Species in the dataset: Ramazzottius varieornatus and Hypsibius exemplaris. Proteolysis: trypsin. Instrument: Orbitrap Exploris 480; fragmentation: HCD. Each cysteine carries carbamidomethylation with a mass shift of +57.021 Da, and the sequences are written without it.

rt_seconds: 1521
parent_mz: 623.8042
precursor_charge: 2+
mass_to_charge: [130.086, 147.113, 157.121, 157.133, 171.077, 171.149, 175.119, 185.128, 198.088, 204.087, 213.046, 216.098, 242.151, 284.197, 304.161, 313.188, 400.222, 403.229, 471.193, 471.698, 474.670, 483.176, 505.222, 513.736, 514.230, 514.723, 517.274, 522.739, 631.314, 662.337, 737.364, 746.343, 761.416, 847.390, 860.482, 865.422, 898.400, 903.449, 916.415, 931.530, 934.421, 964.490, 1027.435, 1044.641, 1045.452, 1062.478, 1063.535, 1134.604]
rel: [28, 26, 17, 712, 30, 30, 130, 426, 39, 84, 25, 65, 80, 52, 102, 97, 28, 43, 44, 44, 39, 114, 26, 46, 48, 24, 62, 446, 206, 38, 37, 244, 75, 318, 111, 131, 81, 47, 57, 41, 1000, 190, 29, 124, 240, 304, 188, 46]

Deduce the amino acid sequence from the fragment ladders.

The neutral mass calculated from the precursor m/z 623.8042 and charge 2+ is 1245.594 Da.

Beginning at water plus a proton (19.018), read the y ions from the C-terminus:
y1 175.119: +156.101 = R
y2 304.161: +129.042 = E
y3 403.229: +99.068 = V
y4 517.274: +114.045 = N
y5 631.314: +114.040 = N
y6 746.343: +115.029 = D
y7 847.390: +101.047 = T
y8 934.421: +87.031 = S
y9 1062.478: +128.057 = Q
Intact peptide (MH+) less the final y ion: 184.12 = a gap that could be A + L/I

From a start of one proton (1.007), the b ions read from the N-terminal end:
b2 185.128: +184.121 = a gap that could be A + L/I
b3 313.188: +128.060 = Q
b4 400.222: +87.034 = S

Sequence with mass gaps: {184.121}QSTDNNVER.

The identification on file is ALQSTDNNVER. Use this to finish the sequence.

184.121: AL, 184.121 by calculation
Its calculated mass is 1245.595 Da, and the precursor gives 1245.594.

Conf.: 99%
Labelled peaks:
mz,ion
157.133,a2
175.119,y1
185.128,b2
198.088,internal QS-H2O
216.098,internal QS
242.151,internal LQ
304.161,y2
313.188,b3
400.222,b4
403.229,y3
517.274,y4
522.739,y9-H2O 2+
631.314,y5
746.343,y6
847.390,y7
916.415,y8-H2O
934.421,y8
1045.452,y9-NH3
1062.478,y9